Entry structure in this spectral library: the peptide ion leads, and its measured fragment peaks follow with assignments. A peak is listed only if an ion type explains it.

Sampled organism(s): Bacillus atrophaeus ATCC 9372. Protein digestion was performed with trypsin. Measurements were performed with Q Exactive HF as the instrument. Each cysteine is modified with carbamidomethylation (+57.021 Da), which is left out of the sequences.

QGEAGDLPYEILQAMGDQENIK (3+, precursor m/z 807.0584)
169.061	105	b2-NH3
201.123	187	int. DL-CO
229.119	106	int. DL
242.148	265	int. LQ
260.197	123	y2
315.126	95	b3
369.136	98	b4-NH3
374.240	188	y3
390.165	363	int. PYE
503.251	164	int. LPYE
541.190	171	b6-NH3
631.334	267	y5
653.282	205	b7-H2O
671.299	447	b7
746.354	170	y6
768.354	135	b8
803.386	999	y7
934.433	803	y8
1005.464	667	y9
1042.438	189	b10-H2O
1043.420	165	b10-NH3
1060.457	756	b10
1116.488	285	y10-NH3
1133.510	317	y10
1173.546	425	b11
1246.610	184	y11
Assignment confidence: 0.90

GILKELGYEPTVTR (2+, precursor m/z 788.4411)
136.074	109	immonium Y
171.113	248	b2
175.119	603	y1
242.184	209	int. LK
541.330	388	b5
573.332	390	y5
646.847	305	y11 2+
654.415	211	b6
702.369	216	y6
703.386	165	y12 2+
865.439	193	y7
922.463	999	y8
1035.552	818	y9
1164.580	849	y10
1292.689	196	y11
Assignment confidence: 0.99